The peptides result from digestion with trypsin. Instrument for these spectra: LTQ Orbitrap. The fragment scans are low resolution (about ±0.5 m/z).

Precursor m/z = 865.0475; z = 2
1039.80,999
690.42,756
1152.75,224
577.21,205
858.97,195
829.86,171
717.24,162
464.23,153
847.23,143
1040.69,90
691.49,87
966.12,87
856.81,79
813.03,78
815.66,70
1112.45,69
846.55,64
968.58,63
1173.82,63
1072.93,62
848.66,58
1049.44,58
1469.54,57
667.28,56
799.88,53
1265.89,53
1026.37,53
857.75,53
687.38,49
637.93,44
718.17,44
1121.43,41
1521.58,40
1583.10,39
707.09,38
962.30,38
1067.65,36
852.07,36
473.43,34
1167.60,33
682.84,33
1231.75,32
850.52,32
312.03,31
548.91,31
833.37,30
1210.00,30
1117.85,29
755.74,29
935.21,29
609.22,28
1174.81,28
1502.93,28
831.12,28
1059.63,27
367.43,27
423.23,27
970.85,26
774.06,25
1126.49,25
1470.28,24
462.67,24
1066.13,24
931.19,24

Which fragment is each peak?
829.86 (y7), 1039.80 (y9 +PL), 1152.75 (y10 +I), 1265.89 (y11 +L), 774.06 (y14^2+ +LPA), 464.23 (b5), 577.21 (b6 +L), 690.42 (b7 +I), 1583.10 (b15), 691.49 (b7 M+1), 1040.69 (y9 M+1)

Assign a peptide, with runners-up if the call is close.
[-17.0265]-QALPALIPLLLETLLK
Posterior probability: 99%

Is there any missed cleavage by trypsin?
None present.

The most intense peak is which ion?
The peak at m/z 1039.80 is assigned to y9, which represents the last 9 residues (PLLLETLLK), charge 1+.